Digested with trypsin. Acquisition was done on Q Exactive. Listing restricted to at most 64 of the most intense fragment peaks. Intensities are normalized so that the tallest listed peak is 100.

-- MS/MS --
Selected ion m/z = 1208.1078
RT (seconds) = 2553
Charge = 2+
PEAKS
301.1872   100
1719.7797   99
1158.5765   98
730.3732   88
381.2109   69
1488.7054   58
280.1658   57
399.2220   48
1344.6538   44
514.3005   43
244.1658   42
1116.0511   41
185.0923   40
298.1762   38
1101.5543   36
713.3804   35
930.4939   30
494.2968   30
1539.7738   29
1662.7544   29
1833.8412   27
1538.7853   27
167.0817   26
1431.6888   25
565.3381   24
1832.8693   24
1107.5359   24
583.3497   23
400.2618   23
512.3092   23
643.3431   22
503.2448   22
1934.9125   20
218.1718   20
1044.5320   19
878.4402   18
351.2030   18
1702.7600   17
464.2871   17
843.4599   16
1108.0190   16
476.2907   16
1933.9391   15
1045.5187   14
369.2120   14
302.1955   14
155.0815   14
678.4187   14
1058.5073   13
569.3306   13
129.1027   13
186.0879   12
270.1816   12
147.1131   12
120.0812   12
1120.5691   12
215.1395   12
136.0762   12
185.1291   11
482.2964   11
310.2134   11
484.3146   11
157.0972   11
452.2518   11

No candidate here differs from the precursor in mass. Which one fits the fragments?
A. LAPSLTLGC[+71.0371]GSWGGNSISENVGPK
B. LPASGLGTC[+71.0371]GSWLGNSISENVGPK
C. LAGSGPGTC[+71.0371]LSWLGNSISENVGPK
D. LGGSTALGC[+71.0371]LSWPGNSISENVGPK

Option A. Matching the b and y ions to the spectrum gives 23 for A, 12 for B, 13 for C and 11 for D.

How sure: confident, 99%
Annotation: y1 (147.1131) | y2 (244.1658) | y3 (301.1872) | y4 (400.2618) | y5 (514.3005) | y6 (643.3431) | y7 (730.3732) | y8 (843.4599) | y9 (930.4939) | y10 (1044.5320) | y11 (1101.5543) | y12 (1158.5765) | y13 (1344.6538) | y14 (1431.6888) | y15 (1488.7054) | y16 (1662.7544) | y17 (1719.7797) | y18 (1832.8693) | y22²⁺ (1116.0511) | b2 (185.1291) | b4 (369.2120) | b5 (482.2964) | b6 (583.3497) | y1-H2O (129.1027) | y17-NH3 (1702.7600) | y21-H2O²⁺ (1058.5073) | y22-NH3²⁺ (1107.5359) | b4-H2O (351.2030) | b5-H2O (464.2871) | b6-H2O (565.3381) | b7-H2O (678.4187) | GP internal (155.0815) | VG internal (157.0972) | PS-H2O internal (167.0817) | PS internal (185.0923) | LT internal (215.1395) | PSL-H2O internal (280.1658) | PSL internal (298.1762) | PSLT internal (399.2220) | PSLTL internal (512.3092) | PSLTLG internal (569.3306)